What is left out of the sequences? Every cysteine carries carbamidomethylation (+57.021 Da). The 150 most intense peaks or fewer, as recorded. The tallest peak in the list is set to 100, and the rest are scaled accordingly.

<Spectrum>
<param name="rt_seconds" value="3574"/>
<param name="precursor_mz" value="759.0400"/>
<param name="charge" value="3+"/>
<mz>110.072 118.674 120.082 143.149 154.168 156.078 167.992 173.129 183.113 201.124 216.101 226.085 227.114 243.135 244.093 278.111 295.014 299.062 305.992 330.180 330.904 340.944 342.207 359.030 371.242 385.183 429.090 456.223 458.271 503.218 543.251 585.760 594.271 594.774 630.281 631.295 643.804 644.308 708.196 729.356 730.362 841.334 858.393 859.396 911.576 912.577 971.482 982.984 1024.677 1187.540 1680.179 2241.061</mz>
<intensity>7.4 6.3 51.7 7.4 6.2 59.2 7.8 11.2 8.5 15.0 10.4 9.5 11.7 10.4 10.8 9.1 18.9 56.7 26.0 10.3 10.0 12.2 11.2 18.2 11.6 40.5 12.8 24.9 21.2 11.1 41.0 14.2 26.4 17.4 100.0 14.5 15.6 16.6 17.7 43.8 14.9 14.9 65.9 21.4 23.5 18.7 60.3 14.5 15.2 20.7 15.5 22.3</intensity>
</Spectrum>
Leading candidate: NEENNSGLFVTVLEVSSASAAH - strong, 90%
Mods: none
Chemical formula: C96H151N27O37
Precursor error: +9.6 ppm
Protein match: Platelet-derived growth factor receptor alpha (PDGFRA, P16234)
Position in protein: 73-94
Protein's organism: Homo sapiens
Neutral mass: 2274.098 Da
Order taken from the database: N1-E2, E3-V12, S19-A20
Peak annotations: {"110.072": "imm. H", "120.082": "imm. F", "156.078": "y1", "173.129": "int. VT-CO", "183.113": "int. VT-H2O", "201.124": "int. VT", "216.101": "a2", "226.085": "b2-H2O", "227.114": "y2", "243.135": "int. LE", "244.093": "b2", "385.183": "y4", "456.223": "y5", "543.251": "y6", "630.281": "y7", "729.356": "y8", "730.362": "y8 13C", "841.334": "b8-NH3", "858.393": "y9", "859.396": "y9 13C", "971.482": "y10", "1187.540": "b11-H2O"}

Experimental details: The sample was taken from Homo sapiens. Precursor fragmentation: HCD.